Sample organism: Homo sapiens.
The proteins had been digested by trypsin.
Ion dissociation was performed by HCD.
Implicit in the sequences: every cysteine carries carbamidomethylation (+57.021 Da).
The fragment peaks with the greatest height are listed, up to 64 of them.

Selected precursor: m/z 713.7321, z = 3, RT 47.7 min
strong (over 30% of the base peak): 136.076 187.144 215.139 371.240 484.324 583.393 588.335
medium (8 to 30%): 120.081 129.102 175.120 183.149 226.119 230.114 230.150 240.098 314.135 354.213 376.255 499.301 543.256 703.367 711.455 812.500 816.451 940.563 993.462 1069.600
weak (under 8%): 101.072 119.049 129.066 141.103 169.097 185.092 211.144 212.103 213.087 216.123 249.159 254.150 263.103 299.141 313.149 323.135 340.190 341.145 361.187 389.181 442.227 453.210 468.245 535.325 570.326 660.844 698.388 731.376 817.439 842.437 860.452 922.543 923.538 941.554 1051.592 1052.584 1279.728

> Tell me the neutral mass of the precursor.
Neutral mass = 3 × (m/z − 1.00728) = 2138.174 Da.

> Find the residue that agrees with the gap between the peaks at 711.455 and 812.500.
A difference of 101.045 is observed; it matches threonine (T), residue mass 101.048.

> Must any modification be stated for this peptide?
The answer is no.

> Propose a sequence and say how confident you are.
TLLGPAYGSPIEQTQVLPVR [0.99]

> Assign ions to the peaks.
| m/z | ion |
|---|---|
| 136.076 | imm Y |
| 371.240 | y3 |
| 187.144 | a2 |
| 484.324 | y4 |
| 583.393 | y5 |
| 215.139 | b2 |
| 812.500 | y7 |
| 175.120 | y1 |
| 711.455 | y6 |
| 183.149 | internal-PI-28 |
| 1069.600 | y9 |
| 940.563 | y8 |
| 354.213 | y3-17 |
| 230.114 | internal-QT |
| 226.119 | internal-GPA |
| 211.144 | internal-PI |
| 101.072 | imm Q |
| 212.103 | internal-QT-18 |
| 1279.728 | y11 |
| 842.437 | b9-18 |
| 169.097 | internal-PA |
| 1052.584 | b11-18 |
| 468.245 | internal-PIEQ |
| 185.092 | internal-SP |
| 698.388 | b7-18 |
| 389.181 | internal-GPAY |
| 141.103 | internal-PA-28 |
| 535.325 | b6-18 |
| 923.538 | y8-17 |
| 860.452 | b9 |
| 1051.592 | y9-18 |
| 922.543 | y8-18 |
Likely also present: FPSQGTIFDYYIDPDTKK [z=3] - y3 376.255, y5 588.335, y6 703.367, b7 731.376, y7 816.451, b9 993.462